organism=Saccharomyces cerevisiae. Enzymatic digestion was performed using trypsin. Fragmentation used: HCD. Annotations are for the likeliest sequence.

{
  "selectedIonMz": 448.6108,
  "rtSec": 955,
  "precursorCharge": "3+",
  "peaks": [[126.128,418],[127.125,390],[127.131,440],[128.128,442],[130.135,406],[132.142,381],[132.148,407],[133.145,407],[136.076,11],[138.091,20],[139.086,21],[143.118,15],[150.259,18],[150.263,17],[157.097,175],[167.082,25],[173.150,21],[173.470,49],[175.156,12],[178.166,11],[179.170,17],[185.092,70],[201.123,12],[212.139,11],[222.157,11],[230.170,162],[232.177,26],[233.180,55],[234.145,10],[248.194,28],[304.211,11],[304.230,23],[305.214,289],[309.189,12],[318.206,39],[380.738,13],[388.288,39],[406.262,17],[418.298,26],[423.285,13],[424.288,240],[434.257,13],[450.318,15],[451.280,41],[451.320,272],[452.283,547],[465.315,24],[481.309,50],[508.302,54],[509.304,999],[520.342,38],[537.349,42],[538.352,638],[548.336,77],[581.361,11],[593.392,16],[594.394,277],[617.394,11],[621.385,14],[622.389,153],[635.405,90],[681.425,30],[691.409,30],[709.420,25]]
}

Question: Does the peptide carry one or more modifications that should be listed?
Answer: Yes, it has an iTRAQ 8-plex tag on the N-terminus and an iTRAQ 8-plex tag on K7.

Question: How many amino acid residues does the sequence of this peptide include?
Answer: A total of 7 residues.

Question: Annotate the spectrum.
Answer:
  451.320 y1
  538.352 y2
  635.405 y3
  318.206 y3++
  452.283 b1
  509.304 b2
  622.389 b3
  709.420 b4
  520.342 y2-H2O
  617.394 y3-H2O
  691.409 b4-H2O
  424.288 a1
  481.309 a2
  594.394 a3
  681.425 a4
  157.097 int. SP-CO
  167.082 int. SP-H2O
  185.092 int. SP
  201.123 int. LS
  305.214 tag ion

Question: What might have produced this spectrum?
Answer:
1. (+304.21)-FGLSPSK(+304.21) (very strong)

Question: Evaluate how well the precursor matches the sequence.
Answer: Referenced to the computed m/z of 448.6096, the error is +2.6 ppm.